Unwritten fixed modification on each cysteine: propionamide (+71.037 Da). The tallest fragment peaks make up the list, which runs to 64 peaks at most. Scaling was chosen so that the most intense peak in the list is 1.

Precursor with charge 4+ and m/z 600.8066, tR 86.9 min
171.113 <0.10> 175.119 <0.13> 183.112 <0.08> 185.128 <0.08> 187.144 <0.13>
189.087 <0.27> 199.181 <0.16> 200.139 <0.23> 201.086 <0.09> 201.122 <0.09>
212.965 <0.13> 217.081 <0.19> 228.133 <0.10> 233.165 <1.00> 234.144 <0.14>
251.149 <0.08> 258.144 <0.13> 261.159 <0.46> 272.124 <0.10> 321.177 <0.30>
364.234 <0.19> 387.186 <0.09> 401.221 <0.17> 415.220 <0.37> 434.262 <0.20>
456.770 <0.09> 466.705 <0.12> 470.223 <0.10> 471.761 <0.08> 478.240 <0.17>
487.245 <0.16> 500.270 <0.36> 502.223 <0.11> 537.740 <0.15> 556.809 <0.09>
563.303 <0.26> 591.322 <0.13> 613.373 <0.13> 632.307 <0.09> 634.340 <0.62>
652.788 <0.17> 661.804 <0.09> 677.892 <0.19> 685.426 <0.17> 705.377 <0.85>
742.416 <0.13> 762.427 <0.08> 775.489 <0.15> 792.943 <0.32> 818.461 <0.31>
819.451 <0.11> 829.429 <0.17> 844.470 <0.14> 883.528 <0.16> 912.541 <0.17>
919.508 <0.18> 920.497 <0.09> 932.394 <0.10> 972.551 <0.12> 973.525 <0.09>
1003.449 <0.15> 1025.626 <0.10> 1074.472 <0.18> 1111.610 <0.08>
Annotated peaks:
mz,ion
234.144,y2+
321.177,y3+
434.262,y4+
563.303,y5+
634.340,y6+
705.377,y7+
818.461,y8+
919.508,y9+
261.159,b2+
401.221,y8-NH3++
233.165,a2+
272.124,int. AAE
470.223,int. PDKE
Sequence: LFPDKESM[+15.9949]LDAAFTLAAEISSK
Chance of being right: 90%
Runners-up: none
Theoretical neutral mass: 2399.1930 Da
Precursor error: +1.8 ppm
Explained intensity: 39%
Bonds covered: 9 of 21
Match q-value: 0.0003
Observed mass: 2399.197 Da
Order not fixed by the main ion series: L1-F2, P3-F13, S21-K22
Apparently also in the isolation window: GISAFLVPMPTPGLTLGK/3 at m/z 600.34, with b2+ 171.113, b3+ 258.144, y7+ 685.426, y9+ 883.528, y11+ 1111.610

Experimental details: The sample is from Bos taurus. Experimental condition: strain: German Holstein; material: kidney cortex and medulla; medium: total mixed ration, 15% crude protein. Digested with trypsin. The instrument was Q Exactive HF.